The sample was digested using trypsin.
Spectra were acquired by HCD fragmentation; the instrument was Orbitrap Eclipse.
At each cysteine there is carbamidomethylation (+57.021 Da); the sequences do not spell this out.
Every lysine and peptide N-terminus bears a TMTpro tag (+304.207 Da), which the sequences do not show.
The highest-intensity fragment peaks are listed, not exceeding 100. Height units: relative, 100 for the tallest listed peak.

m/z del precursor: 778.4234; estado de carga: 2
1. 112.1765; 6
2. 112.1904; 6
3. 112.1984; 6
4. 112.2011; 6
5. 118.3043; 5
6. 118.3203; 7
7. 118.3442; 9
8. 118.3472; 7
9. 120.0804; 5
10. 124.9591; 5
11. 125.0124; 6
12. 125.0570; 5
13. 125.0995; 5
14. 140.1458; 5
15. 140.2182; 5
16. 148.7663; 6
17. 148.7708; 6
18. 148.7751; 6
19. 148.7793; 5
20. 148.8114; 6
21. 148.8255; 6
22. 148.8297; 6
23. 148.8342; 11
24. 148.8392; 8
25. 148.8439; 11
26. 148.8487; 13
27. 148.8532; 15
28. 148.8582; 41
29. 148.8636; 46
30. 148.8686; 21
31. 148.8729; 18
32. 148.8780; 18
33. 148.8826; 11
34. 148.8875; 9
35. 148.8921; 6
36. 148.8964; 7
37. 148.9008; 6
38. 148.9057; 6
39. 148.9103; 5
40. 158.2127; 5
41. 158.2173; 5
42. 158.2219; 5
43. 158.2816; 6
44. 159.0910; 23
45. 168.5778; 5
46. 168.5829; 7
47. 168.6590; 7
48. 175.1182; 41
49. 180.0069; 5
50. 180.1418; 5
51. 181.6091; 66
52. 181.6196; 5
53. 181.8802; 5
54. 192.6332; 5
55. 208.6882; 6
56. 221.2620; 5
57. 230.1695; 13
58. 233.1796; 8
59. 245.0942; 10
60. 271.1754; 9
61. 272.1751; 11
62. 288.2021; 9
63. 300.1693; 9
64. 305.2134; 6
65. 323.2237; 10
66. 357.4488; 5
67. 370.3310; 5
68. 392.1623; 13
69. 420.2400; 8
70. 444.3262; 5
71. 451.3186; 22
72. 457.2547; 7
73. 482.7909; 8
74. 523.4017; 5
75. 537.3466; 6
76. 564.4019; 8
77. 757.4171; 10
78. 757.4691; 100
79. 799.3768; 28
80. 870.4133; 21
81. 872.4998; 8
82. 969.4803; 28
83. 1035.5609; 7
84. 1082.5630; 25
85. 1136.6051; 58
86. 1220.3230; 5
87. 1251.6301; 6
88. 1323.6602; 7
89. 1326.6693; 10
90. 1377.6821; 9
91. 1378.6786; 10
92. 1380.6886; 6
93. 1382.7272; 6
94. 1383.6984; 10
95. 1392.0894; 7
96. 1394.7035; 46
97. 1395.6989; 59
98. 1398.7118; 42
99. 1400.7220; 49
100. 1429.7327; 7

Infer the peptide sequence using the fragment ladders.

With m/z 778.4234 and charge 2+, the precursor has a neutral mass of 1554.832 Da.

The y series goes from the C-terminus, and its starting value is water plus a proton (19.018):
y1 175.1182: +156.1004 = R
y2 288.2021: +113.0839 = L/I
y? 757.4691: +469.2670 = residues not identified by this step
y? 872.4998: +115.0307 = D
y? 1035.5609: +163.0611 = Y
y? 1136.6051: +101.0442 = T
Subtract the last y ion from the whole peptide (MH+): 419.23 = D with the terminal +304.21

From the N-terminus, the b series, with one proton (1.007) as its origin:
b1 420.2400: +419.2327 = D with the terminal +304.21
b? 799.3768: +379.1368 = residues not identified by this step
b? 870.4133: +71.0365 = A
b? 969.4803: +99.0670 = V
b? 1082.5630: +113.0827 = L/I
Beyond the last b ion, up to the whole peptide (MH+, less water): 455.27 = residues not identified by this step

From b 1082.5630, y 288.2021 and the neutral mass: 186.08 = W

With a calculated mass of 1554.837 Da, DTYDAVLWLR is the matched peptide. Caveat: nothing in these steps tells L from I.

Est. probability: 99%
Ions assigned: Imm-W 159.0910 | y1 175.1182 | y2-NH3 271.1754 | y2 288.2021 | cleaved tag 305.2134 | b1 420.2400 | y3-NH3 457.2547 | y6 757.4691 | b4 799.3768 | b5 870.4133 | y7 872.4998 | b6 969.4803 | y8 1035.5609 | b7 1082.5630 | y9 1136.6051